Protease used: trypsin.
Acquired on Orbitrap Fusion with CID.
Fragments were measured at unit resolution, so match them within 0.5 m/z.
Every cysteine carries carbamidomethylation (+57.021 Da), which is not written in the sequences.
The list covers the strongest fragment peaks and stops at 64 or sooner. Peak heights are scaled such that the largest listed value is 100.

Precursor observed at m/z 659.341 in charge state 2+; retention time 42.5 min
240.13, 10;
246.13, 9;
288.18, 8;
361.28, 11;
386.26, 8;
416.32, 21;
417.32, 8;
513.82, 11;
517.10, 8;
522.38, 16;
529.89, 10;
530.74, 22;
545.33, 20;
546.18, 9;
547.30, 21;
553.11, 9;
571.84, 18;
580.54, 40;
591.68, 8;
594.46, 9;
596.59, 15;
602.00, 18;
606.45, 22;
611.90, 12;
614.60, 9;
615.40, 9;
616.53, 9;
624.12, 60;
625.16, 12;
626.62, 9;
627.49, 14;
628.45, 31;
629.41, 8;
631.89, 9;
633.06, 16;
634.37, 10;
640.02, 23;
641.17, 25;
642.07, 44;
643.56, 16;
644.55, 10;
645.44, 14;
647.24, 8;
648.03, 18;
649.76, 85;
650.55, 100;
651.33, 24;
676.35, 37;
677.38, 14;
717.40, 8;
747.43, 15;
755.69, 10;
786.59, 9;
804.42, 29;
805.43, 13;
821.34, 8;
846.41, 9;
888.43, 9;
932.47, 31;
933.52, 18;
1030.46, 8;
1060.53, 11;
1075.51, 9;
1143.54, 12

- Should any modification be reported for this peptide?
  No.

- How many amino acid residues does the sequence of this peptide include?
  11 residues long.

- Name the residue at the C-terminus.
  R, that is, arginine.

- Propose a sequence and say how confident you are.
  ASVQQQMEQLR, 0.99

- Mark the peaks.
  240.13 b3-H2O, 288.18 y2, 386.26 b4, 416.32 y3, 417.32 y3 isotope, 530.74 y8(2+), 545.33 y4, 546.18 y4 isotope, 580.54 y9(2+), 624.12 y10(2+), 650.55 precursor-H2O(2+), 676.35 y5, 677.38 y5 isotope, 804.42 y6, 805.43 y6 isotope, 932.47 y7, 933.52 y7 isotope, 1030.46 b9, 1060.53 y8, 1143.54 b10

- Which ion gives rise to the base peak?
  The peak at m/z 650.55 is the ion precursor-H2O(2+), which here means the whole peptide after loss of water.

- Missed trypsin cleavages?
  It has none.

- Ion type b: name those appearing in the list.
  b4, b9 and b10.